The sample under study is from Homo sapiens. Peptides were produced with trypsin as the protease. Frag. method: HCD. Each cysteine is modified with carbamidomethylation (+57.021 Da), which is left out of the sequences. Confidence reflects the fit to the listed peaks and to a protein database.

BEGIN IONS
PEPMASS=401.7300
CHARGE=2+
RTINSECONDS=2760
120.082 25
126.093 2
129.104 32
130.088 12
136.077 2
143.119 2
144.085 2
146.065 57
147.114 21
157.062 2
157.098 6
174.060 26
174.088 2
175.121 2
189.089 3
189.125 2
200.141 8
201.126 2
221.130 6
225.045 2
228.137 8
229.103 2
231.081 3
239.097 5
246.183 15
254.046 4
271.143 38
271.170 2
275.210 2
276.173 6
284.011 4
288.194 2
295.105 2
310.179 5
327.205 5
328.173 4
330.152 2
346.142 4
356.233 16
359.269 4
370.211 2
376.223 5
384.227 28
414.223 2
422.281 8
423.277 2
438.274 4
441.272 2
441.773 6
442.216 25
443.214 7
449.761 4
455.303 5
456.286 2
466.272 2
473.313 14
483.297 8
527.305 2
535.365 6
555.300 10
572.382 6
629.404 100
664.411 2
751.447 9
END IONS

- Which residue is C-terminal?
  The residue is lysine (K).

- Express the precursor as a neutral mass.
  Multiplying (m/z − 1.00728) by 2 gives a neutral mass of 801.445 Da.

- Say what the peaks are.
  147.114 is y1 +K, 246.183 is y2 +V, 359.269 is y3 +I, 473.313 is y4 +N, 572.382 is y5 +V, 629.404 is y6 +G, 174.060 is b1 +(ac)-M, 231.081 is b2 +G, 330.152 is b3 +V, 129.104 is y1-H2O, 130.088 is y1-NH3, 455.303 is y4-H2O, 456.286 is y4-NH3, 146.065 is a1, 157.098 is internal GV, 200.141 is internal NI-CO, 228.137 is internal NI, 271.143 is internal GVN, 327.205 is internal VNI, 384.227 is internal GVNI

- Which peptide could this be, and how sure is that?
  (ac)-MGVNIVK
ID confidence: confident

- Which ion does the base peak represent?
  The peak at m/z 629.404 is the ion y6, which here means the last 6 residues (GVNIVK), charge 1+.